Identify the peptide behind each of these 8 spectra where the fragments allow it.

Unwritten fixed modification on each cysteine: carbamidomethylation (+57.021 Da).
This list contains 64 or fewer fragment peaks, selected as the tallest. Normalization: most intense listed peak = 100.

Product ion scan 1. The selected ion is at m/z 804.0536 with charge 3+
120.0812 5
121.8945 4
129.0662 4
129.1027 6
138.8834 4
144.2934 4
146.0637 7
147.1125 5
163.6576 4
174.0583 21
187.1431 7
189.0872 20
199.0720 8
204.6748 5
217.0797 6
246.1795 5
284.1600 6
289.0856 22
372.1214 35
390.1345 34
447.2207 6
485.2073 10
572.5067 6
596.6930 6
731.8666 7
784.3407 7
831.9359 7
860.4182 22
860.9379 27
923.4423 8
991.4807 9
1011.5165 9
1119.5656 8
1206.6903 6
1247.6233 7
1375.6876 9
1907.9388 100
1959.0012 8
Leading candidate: (ac)-MDTLSTGSLSGAQKEELMDQVK [0.99]
Elemental formula: C99H168N26O39S2
Peak assignments:
  129.0662 internal GA
  129.1027 y1-H2O
  146.0637 a1
  147.1125 y1
  174.0583 b1
  189.0872 internal ST
  199.0720 internal DT-H2O
  217.0797 internal DT
  246.1795 y2
  289.0856 b2
  372.1214 b3-H2O
  390.1345 b3
  485.2073 b4-H2O
  731.8666 y13++
  831.9359 y15++
  860.4182 y16++
  991.4807 y8
  1119.5656 y9
  1247.6233 y10
  1375.6876 y12
  1907.9388 y18

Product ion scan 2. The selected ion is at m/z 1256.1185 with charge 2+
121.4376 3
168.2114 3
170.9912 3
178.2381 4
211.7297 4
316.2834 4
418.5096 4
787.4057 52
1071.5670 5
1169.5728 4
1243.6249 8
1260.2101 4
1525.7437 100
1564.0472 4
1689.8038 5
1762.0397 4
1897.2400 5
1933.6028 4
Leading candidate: IFISNTFYPGQGDNAVPSWELR [0.60]
Peak assignments:
  787.4057 y6
  1071.5670 y9
  1169.5728 y10-NH3
  1243.6249 y11
  1525.7437 y14

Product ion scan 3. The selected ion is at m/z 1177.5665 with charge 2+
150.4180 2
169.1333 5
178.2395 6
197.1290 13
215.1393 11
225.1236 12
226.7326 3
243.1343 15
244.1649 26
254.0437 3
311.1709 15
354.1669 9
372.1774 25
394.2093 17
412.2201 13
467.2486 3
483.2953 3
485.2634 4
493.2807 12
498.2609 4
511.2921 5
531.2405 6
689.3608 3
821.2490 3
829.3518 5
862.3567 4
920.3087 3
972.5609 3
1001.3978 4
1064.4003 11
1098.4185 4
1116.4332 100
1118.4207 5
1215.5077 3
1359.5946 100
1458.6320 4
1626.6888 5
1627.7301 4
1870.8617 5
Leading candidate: EIELPVNTVPVVSDSEDGDDPK [0.90]
Elemental formula: C100H160N24O41
Peak assignments:
  169.1333 internal PV-CO
  197.1290 internal PV
  215.1393 a2
  225.1236 b2-H2O
  243.1343 b2
  244.1649 y2
  311.1709 internal PVN
  354.1669 b3-H2O
  372.1774 b3
  412.2201 internal PVNT
  467.2486 b4-H2O
  485.2634 b4
  511.2921 internal PVNTV
  531.2405 y5
  862.3567 y8
  1064.4003 y10
  1359.5946 y13

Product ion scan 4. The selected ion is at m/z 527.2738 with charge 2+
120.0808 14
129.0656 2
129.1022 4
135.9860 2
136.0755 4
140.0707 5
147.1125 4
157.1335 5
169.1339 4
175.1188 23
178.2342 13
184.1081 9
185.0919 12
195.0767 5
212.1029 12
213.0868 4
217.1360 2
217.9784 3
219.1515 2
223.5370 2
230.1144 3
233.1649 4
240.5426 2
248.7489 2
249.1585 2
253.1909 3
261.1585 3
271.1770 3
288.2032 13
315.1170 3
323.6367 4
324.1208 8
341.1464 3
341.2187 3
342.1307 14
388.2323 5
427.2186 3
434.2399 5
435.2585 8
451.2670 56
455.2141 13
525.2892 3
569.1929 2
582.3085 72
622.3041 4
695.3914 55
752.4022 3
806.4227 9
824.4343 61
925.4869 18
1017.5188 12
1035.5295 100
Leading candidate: QTELMYIR [0.99]
Elemental formula: C46H76N12O14S
Peak assignments:
  136.0755 imm. Y
  175.1188 y1
  212.1029 b2-H2O
  213.0868 b2-NH3
  230.1144 b2
  271.1770 y2-NH3
  288.2032 y2
  341.1464 b3-H2O
  342.1307 b3-NH3
  434.2399 y3-NH3
  451.2670 y3
  455.2141 b4-NH3
  582.3085 y4
  695.3914 y5
  806.4227 y6-H2O
  824.4343 y6
  925.4869 y7

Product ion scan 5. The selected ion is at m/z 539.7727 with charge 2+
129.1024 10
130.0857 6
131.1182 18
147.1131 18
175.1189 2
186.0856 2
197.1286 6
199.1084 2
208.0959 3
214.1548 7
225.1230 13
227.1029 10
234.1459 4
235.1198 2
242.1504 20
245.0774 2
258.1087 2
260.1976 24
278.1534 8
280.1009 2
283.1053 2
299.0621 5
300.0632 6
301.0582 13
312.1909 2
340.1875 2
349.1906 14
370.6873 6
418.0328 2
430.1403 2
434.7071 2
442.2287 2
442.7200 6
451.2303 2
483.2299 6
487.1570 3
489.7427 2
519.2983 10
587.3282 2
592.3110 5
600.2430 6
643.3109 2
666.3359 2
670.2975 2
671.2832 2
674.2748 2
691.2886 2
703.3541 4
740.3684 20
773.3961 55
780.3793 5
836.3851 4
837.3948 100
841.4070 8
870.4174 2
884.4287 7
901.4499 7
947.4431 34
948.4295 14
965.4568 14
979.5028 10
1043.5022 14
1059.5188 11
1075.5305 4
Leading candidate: IQGNM(ox)GLAMK [0.99]
Elemental formula: C44H79N13O14S2
Peak assignments:
  129.1024 y1-H2O
  130.0857 y1-NH3
  147.1131 y1
  186.0856 internal QG
  214.1548 a2
  225.1230 b2-NH3
  242.1504 b2
  278.1534 y2
  349.1906 y3
  451.2303 y9-CH4SO++
  483.2299 y9++
  519.2983 y5
  600.2430 b6-NH3
  666.3359 y6
  773.3961 y8-CH4SO
  780.3793 y7
  837.3948 y8
  948.4295 y9-NH3
  965.4568 y9

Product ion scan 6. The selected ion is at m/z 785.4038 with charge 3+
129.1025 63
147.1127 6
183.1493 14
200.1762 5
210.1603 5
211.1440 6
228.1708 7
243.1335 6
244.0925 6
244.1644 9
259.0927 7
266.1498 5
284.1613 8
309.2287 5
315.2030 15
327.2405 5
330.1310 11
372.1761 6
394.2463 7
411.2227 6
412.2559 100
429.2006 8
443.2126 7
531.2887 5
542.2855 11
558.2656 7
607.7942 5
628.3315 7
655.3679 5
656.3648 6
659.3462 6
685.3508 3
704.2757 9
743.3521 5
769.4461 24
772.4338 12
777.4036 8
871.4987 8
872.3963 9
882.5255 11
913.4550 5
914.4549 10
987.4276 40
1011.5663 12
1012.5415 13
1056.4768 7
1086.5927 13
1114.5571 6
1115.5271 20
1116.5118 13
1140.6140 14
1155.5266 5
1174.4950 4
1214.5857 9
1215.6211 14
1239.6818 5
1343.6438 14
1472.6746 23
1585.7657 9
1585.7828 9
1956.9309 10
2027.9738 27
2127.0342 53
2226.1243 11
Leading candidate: KVVAEEIIEEVKDEDSEPPAK [0.99]
Elemental formula: C102H168N24O39
Peak assignments:
  129.1025 y1-H2O
  147.1127 y1
  200.1762 a2
  210.1603 b2-H2O
  211.1440 b2-NH3
  228.1708 b2
  243.1335 internal EI
  259.0927 internal EE
  266.1498 internal PPA
  309.2287 b3-H2O
  315.2030 y3
  327.2405 b3
  330.1310 internal AEE
  372.1761 y7++
  394.2463 y4-H2O
  412.2559 y4
  429.2006 internal VAEE
  443.2126 internal AEEI
  558.2656 y10++
  607.7942 y11++
  628.3315 y6
  656.3648 b6
  743.3521 y7
  769.4461 b7
  872.3963 y8
  882.5255 b8
  914.4549 y16++
  987.4276 y9
  1011.5663 b9
  1115.5271 y10
  1140.6140 b10
  1214.5857 y11
  1239.6818 b11
  1343.6438 y12
  1472.6746 y13
  1585.7657 y14
  1956.9309 y17
  2027.9738 y18
  2127.0342 y19
  2226.1243 y20

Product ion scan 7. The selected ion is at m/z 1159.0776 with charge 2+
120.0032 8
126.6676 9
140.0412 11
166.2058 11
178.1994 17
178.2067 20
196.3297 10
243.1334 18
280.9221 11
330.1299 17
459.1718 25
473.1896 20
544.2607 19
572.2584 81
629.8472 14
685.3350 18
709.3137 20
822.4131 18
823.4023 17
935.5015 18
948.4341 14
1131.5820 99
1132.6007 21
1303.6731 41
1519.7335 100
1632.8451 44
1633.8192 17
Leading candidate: IEDDVLITDGDPVILTDSCVK [0.90]
Elemental formula: C99H165N23O38S
Peak assignments:
  243.1334 b2
  330.1299 internal DDV
  459.1718 internal EDDV
  473.1896 b4
  544.2607 a5
  572.2584 b5
  685.3350 b6
  709.3137 y6
  822.4131 y7
  935.5015 y8
  1303.6731 y12
  1519.7335 y14
  1632.8451 y15

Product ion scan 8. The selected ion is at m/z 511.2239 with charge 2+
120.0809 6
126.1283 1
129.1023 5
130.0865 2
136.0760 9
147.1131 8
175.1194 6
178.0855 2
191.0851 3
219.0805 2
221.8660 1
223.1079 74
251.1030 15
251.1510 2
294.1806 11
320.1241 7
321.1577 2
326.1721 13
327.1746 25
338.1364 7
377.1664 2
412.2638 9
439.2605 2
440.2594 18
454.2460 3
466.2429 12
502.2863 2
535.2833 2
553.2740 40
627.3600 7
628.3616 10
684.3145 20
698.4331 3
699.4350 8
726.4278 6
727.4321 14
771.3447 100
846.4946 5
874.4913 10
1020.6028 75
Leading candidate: SYSMSGAYR [0.99]
Elemental formula: C43H64N12O15S
Peak assignments:
  136.0760 imm. Y
  175.1194 y1
  191.0851 internal SM-CO
  219.0805 internal SM
  223.1079 a2
  251.1030 b2
  320.1241 b3-H2O
  321.1577 y2-NH3
  338.1364 b3
  466.2429 y4
  553.2740 y5
  684.3145 y6
  771.3447 y7

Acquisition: Organisms in this study: Spodoptera frugiperda and Trichoplusia ni. Proteins were proteolysed with trypsin. Note that fragments of known charge are reported as if singly charged.